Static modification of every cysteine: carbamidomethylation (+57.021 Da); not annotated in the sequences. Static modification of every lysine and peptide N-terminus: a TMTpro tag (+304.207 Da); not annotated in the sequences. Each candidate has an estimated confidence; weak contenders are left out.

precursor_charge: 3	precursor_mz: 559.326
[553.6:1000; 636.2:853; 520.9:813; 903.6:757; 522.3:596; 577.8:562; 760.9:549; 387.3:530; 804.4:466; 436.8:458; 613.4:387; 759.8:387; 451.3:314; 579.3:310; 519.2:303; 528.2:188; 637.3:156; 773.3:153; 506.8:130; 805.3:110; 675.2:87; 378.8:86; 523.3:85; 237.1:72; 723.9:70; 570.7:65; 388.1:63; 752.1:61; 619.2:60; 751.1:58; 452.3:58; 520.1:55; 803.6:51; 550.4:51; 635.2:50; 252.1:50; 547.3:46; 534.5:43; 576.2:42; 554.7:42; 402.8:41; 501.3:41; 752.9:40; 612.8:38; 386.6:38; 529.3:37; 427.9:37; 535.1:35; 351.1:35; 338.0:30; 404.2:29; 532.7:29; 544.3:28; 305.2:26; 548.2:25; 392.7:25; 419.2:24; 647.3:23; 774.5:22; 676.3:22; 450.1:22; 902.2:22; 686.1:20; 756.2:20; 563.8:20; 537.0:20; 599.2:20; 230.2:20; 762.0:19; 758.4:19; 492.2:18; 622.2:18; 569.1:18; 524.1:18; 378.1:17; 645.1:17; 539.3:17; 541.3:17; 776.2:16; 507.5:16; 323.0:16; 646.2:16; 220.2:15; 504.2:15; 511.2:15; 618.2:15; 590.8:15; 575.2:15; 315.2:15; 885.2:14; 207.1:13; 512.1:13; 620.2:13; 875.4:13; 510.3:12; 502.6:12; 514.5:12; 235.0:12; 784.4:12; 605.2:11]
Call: VDGVEVHNAK 0.99
Calculated mass: 1674.9550 Da
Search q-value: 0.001
Measured neutral mass: 1674.956 Da
Specificity: one end was not made by the enzyme
Residues the ladder does not order: none
Labelled peaks: y4++ = 387.3 | b1+ = 404.2 | y5++ = 436.8 | y1+ = 451.3 | b2+ = 519.2 | b2+ iso1 = 520.1 | b7++ = 520.9 | y2+ = 522.3 | y2+ iso1 = 523.3 | precursor-H2O+++ = 553.6 | b3+ = 576.2 | b8++ = 577.8 | y8++ = 579.3 | b9++ = 613.4 | y3+ = 636.2 | y3+ iso1 = 637.3 | b4+ = 675.2 | b4+ iso1 = 676.3 | y4+ = 773.3 | b5+ = 804.4 | b5+ iso1 = 805.3 | b6+ = 903.6

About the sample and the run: The sample was taken from Homo sapiens. Digestion enzyme: trypsin. Instrument: Orbitrap Fusion Lumos; fragmentation: CID. The fragment scans are low resolution (about ±0.5 m/z).